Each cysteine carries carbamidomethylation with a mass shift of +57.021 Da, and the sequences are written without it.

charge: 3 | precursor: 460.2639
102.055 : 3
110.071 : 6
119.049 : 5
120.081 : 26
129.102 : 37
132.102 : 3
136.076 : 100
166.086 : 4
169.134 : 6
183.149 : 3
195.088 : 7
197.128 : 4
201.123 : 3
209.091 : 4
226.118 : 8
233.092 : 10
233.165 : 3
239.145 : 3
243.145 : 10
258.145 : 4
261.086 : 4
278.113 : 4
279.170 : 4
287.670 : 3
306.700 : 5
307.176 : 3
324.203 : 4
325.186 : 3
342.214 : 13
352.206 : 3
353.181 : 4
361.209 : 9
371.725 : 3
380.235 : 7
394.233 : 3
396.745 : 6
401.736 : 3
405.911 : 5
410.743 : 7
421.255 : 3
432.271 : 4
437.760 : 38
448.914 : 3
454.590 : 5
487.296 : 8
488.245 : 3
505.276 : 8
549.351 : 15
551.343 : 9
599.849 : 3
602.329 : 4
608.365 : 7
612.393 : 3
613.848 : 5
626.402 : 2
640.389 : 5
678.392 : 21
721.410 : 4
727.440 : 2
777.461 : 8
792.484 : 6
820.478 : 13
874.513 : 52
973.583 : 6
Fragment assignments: 102.055 [Imm-E], 120.081 [Imm-F], 136.076 [Imm-Y], 166.086 [y1], 169.134 [internal VP-CO], 197.128 [internal VP], 243.145 [internal NK], 258.145 [internal EK], 261.086 [b2-NH3], 278.113 [b2], 342.214 [internal NKV], 405.911 [y10+++], 421.255 [y3], 437.760 [y7++], 454.590 [precursor-NH3+++], 487.296 [y8++], 488.245 [b4-NH3], 505.276 [b4], 549.351 [y4], 551.343 [y9++], 599.849 [y10-NH3++], 602.329 [b5], 608.365 [y10++], 678.392 [y5], 777.461 [y6], 874.513 [y7], 973.583 [y8]
Rank 1: YNKVPVEKRVF
Assignment confidence: almost certain
Alternatives: n/a
Intensity explained: 64%; Cleavages seen: 9 of 10; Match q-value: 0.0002; Species: Homo sapiens; Order taken from the database: R9-V10

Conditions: In terms of species, the sample is from Homo sapiens. Sarkosyl-insoluble filaments, HFIP disassembly, urea, reduction/alkylation, chymotrypsin digestion, STAGE-tip fractionation (5-60% MeCN), nanoLC C18, Q Exactive Plus, DDA top15. Sample details: material: prefrontal cortex, sarkosyl-insoluble filament extract; clinical group: FTLD-TDP type C; extract: sarkosyl-insoluble, chymotrypsin digest; fraction: 4. Proteins were subjected to digestion with chymotrypsin. Which instrument and fragmentation? Q Exactive Plus and HCD.